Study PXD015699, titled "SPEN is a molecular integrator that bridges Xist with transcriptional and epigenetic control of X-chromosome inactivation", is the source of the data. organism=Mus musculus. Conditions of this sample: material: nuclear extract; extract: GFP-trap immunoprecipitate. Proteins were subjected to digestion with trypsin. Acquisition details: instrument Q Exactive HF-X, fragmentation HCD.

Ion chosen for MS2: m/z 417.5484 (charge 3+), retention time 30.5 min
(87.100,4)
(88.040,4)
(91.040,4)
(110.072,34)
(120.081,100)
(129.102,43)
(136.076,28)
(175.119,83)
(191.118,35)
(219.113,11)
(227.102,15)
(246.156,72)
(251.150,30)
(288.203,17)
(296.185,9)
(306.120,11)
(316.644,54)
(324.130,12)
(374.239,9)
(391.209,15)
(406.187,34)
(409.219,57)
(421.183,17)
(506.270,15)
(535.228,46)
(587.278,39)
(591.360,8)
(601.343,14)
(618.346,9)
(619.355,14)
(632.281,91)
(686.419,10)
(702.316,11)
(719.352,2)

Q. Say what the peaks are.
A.
175.119	y1 +R
406.187	y3 +QC
535.228	y4 +E
632.281	y5 +P
316.644	y5++
251.150	b2 +LH
409.219	b4 +TG
506.270	b5 +P
619.355	b6 +L
391.209	b4-H2O
601.343	b6-H2O
591.360	a6
227.102	internal-PE
110.072	immonium H

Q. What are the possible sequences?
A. LHTGPLPEQCR - confident

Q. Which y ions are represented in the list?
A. y1, y3, y4 and y5.

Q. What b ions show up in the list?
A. b2, b4, b5 and b6.

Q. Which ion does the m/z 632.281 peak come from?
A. That's y5 at m/z 632.281, in other words the last 5 residues (PEQCR), charge 1+.